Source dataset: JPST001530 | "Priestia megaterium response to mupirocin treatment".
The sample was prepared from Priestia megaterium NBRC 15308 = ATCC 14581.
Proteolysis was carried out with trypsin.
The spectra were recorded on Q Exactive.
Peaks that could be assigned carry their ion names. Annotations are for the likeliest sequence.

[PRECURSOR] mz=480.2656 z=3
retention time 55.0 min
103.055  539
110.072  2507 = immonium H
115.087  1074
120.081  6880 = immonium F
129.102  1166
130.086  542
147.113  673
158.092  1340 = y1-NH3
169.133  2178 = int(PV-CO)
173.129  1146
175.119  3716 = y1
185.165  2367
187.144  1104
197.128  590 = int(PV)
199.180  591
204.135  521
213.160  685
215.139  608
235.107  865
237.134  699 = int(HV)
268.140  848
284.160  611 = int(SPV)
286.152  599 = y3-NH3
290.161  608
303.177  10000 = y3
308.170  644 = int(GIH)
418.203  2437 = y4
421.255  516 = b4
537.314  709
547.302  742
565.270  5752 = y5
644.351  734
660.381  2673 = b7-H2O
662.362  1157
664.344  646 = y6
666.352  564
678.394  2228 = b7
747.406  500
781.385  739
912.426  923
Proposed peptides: {"LGIHVASPVFDGAR": "high, 98%"}
Molecular formula: C65H103N19O18 | Share of listed intensity explained: 69% | Cleavages seen: 7 of 13 | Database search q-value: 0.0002 | Organism: Priestia megaterium | Measured neutral mass: 1437.775 Da